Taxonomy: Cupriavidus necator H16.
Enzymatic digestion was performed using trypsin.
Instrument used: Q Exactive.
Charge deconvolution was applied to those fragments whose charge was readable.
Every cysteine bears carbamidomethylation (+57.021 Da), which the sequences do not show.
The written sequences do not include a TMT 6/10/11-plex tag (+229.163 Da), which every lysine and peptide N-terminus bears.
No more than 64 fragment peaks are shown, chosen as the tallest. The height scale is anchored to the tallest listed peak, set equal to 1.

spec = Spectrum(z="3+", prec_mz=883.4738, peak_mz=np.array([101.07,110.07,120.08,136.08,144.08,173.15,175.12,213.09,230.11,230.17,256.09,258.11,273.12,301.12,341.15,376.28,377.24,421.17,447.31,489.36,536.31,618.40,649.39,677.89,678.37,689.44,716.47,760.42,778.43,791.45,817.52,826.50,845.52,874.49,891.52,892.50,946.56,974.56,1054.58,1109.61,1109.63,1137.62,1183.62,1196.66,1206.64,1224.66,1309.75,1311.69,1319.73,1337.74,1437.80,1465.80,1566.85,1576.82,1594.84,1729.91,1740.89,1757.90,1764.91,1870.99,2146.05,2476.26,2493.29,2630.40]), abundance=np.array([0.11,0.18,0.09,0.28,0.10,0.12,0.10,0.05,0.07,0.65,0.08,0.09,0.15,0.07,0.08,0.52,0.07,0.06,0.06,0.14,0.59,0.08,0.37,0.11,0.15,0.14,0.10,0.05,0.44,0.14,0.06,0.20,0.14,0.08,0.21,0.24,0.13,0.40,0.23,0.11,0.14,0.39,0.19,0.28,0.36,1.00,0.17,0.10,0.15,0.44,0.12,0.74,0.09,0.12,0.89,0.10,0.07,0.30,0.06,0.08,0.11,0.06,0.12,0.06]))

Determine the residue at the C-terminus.
K = lysine.

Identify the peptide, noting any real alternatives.
1. KEEEYSIQEYLEICK (99%)

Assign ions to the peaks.
immonium Q 101.07, immonium Y 136.08, int(QE-CO) 230.11, whole tag 230.17, int(QE) 258.11, y1 376.28, int(QEY) 421.17, y2 536.31, y3 649.39, b2 716.47, y4-H2O 760.42, y4 778.43, a3 817.52, b3 845.52, y5-NH3 874.49, y5 891.52, a4 946.56, b4 974.56, y6 1054.58, a5 1109.63, b5 1137.62, y7 1183.62, a6 1196.66, b6-H2O 1206.64, b6 1224.66, a7 1309.75, y8 1311.69, b7-H2O 1319.73, b7 1337.74, a8 1437.80, b8 1465.80, a9 1566.85, b9-H2O 1576.82, b9 1594.84, a10 1729.91, b10-NH3 1740.89, b10 1757.90, b11 1870.99

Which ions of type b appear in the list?
b2, b3, b4, b5, b6, b7, b8, b9, b10 and b11.

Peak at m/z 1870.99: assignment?
At m/z 1870.99 the ion is b11, which denotes the first 11 residues (KEEEYSIQEYL), charge 1+.

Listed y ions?
y1, y2, y3, y4, y5, y6, y7 and y8.